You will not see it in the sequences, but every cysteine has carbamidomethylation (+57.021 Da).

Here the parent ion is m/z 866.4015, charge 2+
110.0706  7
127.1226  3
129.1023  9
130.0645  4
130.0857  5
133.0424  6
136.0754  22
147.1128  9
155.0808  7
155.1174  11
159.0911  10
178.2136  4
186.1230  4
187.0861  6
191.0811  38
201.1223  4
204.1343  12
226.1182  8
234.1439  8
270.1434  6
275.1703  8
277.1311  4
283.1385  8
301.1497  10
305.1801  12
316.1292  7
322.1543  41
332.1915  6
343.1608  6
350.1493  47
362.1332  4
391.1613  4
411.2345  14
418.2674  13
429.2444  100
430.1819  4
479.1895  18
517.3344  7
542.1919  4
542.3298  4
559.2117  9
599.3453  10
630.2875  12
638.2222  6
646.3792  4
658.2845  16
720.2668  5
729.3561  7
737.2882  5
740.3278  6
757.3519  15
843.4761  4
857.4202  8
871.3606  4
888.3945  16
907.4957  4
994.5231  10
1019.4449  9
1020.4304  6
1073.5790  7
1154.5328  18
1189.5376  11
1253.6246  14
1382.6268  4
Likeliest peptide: YWEVCSFNEVLASK 0.99
Modified residues: only the fixed ones; Formula: C79H114N18O24S; Monoisotopic mass: 1730.7974 Da; Share of listed intensity explained: 38%; Bond coverage: 11 of 13; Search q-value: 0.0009; Residues the ladder does not order: Y1-W2, F7-N8
What each peak is:
| m/z | ion |
|---|---|
| 129.1023 | y1-H2O |
| 130.0857 | y1-NH3 |
| 133.0424 | C(cam) immonium |
| 136.0754 | Y immonium |
| 147.1128 | y1 |
| 159.0911 | W immonium |
| 234.1439 | y2 |
| 305.1801 | y3 |
| 322.1543 | a2 |
| 343.1608 | int. NEV |
| 350.1493 | b2 |
| 391.1613 | int. FNE |
| 418.2674 | y4 |
| 479.1895 | b3 |
| 517.3344 | y5 |
| 646.3792 | y6 |
| 720.2668 | b5-H2O |
| 907.4957 | y8 |
| 994.5231 | y9 |
| 1154.5328 | y10 |
| 1253.6246 | y11 |

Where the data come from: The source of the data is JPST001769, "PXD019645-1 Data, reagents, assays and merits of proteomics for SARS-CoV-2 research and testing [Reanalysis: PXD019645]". Digestion of the proteins employed trypsin. The measurements were made on Orbitrap Fusion Lumos.